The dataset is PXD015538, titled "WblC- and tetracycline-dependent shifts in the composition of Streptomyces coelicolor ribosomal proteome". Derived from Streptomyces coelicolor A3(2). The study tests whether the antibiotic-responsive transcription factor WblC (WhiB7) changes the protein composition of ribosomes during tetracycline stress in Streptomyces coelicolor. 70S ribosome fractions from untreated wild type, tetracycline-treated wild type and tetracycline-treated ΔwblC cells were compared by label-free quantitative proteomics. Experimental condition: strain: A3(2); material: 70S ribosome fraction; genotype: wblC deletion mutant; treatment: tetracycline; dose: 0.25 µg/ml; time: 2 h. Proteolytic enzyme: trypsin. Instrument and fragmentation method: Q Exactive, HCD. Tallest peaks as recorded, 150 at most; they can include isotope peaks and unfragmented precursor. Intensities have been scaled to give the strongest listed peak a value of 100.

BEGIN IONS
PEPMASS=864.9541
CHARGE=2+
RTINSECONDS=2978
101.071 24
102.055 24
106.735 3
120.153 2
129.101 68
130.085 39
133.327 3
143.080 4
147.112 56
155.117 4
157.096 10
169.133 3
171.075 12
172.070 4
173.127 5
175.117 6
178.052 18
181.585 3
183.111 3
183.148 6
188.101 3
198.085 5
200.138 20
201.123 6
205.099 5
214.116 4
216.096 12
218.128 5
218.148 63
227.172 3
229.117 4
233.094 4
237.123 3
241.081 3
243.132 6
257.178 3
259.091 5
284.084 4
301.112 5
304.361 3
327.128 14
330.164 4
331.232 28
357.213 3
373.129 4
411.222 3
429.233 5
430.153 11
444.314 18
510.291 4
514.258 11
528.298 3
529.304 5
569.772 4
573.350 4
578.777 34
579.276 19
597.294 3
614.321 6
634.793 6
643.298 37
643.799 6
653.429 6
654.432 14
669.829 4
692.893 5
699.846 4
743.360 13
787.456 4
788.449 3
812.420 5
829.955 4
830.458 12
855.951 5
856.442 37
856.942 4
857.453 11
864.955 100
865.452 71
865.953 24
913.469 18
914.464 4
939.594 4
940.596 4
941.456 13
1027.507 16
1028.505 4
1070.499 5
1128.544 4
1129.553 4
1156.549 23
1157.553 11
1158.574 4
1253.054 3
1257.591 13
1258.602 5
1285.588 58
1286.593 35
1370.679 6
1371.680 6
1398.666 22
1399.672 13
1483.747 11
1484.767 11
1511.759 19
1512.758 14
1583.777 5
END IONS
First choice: [Carbamidomethyl]-ASELRELGNEELLAK (uncertain, 60%)
Measured neutral mass: 1727.894 Da
Fragment assignments: a1 101.071, E immonium 102.055, y1-H2O 129.101, y1-NH3 130.085, y1 147.112, int GN 172.070, a2 188.101, b2-H2O 198.085, y2-H2O 200.138, y2-NH3 201.123, b2 216.096, y2 218.148, int LL 227.172, int EE-H2O 241.081, int EL 243.132, int EE 259.091, int GNE 301.112, b3-H2O 327.128, int SEL 330.164, y3 331.232, int NEE 373.129, int GNEE 430.153, y4 444.314, b9^2+ 514.258, b10-H2O^2+ 569.772, y5 573.350, b10^2+ 578.777, b10^2+ isotope 579.276, b5-NH3 597.294, b5 614.321, b11-NH3^2+ 634.793, b11^2+ 643.298, b11^2+ isotope 643.799, y12^2+ 692.893, b12^2+ 699.846, b6 743.360, precursor-H2O^2+ 855.951, b7 856.442, b7 isotope 857.453, precursor^2+ 864.955, precursor^2+ isotope 865.452, precursor^2+ 2nd isotope 865.953, b8 913.469, b9 1027.507, b9 isotope 1028.505, b10 1156.549, b10 isotope 1157.553, a11 1257.591, a11 isotope 1258.602, b11 1285.588, b11 isotope 1286.593, a12 1370.679, a12 isotope 1371.680, b12 1398.666, b12 isotope 1399.672, b13 1511.759, b13 isotope 1512.758